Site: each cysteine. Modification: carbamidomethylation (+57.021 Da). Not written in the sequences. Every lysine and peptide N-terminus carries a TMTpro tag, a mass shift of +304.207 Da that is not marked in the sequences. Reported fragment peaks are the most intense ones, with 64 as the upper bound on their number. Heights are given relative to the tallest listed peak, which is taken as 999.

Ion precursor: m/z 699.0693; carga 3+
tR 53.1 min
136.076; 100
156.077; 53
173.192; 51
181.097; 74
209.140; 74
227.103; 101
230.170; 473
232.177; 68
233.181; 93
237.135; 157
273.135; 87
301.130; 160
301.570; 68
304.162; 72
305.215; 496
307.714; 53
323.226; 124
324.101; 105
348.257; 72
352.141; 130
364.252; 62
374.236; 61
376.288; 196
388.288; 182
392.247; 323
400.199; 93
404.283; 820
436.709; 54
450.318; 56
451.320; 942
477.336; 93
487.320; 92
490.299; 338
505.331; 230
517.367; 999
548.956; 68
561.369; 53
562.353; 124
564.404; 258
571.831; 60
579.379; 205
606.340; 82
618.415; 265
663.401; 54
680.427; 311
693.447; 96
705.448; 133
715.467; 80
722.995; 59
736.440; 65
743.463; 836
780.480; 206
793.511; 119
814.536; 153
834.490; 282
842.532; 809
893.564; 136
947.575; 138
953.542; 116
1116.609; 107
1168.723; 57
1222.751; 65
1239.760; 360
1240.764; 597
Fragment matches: {"imm(Y)": 136.08, "internal VH-CO": 209.14, "internal PE": 227.10, "internal VH": 237.14, "internal HY-CO": 273.14, "internal HY": 301.13, "tag ion": 305.22, "internal YC": 324.10, "a(1)": 376.29, "internal VHY": 400.20, "b(1)": 404.28, "y(1)": 451.32, "b(6)^2": 490.30, "b(2)": 517.37, "y(2)-H2O": 561.37, "y(2)-NH3": 562.35, "b(7)^2": 571.83, "y(2)": 579.38, "y(3)-NH3": 663.40, "y(3)": 680.43, "a(4)": 715.47, "b(4)": 743.46, "y(4)": 793.51, "a(5)": 814.54, "b(5)": 842.53, "y(5)": 953.54, "y(6)": 1116.61}
Interpretation: VLPEVHYCLTQK
Match confidence: almost certain
Elemental formula: C83[13C]14H157N19[15N]4O25S; Error: +3.2 ppm; Bonds covered: 10 of 11; Taxon: Rattus norvegicus; Residues the ladder does not order: P3-E4

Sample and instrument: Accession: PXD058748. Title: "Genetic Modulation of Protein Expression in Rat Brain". Material from Rattus norvegicus was analysed. The sample: material: whole brain. Digestion protease: trypsin. Run on Orbitrap Fusion, fragmented with HCD.